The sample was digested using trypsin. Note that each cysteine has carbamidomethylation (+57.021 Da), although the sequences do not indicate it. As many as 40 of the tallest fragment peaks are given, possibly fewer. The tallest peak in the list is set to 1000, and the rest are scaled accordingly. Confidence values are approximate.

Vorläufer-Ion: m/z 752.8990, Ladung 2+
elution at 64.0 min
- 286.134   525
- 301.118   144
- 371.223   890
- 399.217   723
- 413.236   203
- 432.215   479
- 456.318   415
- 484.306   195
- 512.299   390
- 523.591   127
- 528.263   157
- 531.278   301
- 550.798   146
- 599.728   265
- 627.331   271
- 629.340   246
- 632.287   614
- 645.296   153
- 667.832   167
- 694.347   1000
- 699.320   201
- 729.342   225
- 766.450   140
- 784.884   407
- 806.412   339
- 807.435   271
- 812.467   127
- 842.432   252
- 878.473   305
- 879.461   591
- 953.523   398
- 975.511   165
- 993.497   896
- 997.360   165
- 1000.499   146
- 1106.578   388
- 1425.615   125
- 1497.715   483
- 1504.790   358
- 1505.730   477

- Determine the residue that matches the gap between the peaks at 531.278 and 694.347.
  With a residue mass of 163.063, tyrosine (Y) matches the gap of 163.069.

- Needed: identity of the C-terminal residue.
  Arginine, i.e. R.

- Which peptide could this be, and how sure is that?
  VADLIDAIYVQER - confident

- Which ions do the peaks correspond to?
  [(286.13, "b3+"), (399.22, "b4+"), (413.24, "internal ADLI"), (432.22, "y3+"), (484.31, "a5+"), (512.30, "b5+"), (531.28, "y4+"), (627.33, "b6+"), (694.35, "y5+"), (807.44, "y6+"), (878.47, "y7+"), (993.50, "y8+"), (1106.58, "y9+"), (1504.79, "precursor+")]

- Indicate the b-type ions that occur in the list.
  b3, b4, b5 and b6.

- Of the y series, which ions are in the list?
  y3, y4, y5, y6, y7, y8 and y9.